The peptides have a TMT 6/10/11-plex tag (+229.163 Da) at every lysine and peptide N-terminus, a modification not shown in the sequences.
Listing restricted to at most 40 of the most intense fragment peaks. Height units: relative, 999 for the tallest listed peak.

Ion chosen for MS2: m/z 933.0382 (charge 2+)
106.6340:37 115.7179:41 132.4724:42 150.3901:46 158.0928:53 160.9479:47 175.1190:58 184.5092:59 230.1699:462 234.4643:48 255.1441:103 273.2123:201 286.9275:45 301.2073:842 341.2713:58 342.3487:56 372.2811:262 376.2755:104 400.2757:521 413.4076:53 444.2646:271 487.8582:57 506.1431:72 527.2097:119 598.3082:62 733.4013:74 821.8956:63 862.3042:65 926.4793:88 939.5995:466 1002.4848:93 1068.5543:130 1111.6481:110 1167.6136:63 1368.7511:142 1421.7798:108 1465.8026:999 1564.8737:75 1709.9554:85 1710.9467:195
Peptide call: AVPGEAGDAAVLLSLPR
ID confidence: 0.99
PTMs: only the fixed ones
Formula: C80[13C]4H142N21[15N]O25
Mass error: -0.1 ppm
Intensity explained: 74%
Backbone bonds with an ion: 8 of 16
Observed mass: 1864.062 Da
Labelled peaks:
1465.8026	y15
301.2073	b1
400.2757	b2
939.5995	y9
230.1699	tag ion
372.2811	a2
273.2123	a1
1368.7511	y14
1068.5543	b10
527.2097	PGEAGD internal
1111.6481	y11
255.1441	y2-NH3
926.4793	b8
1564.8737	y16
733.4013	y15^2
1167.6136	b11
175.1190	y1
158.0928	y1-NH3

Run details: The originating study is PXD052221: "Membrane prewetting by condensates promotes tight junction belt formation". This sample is of Canis lupus familiaris origin. The sample: strain: MDCK-II. Digestion was done with trypsin. What were the spectra measured on? Orbitrap Fusion Lumos.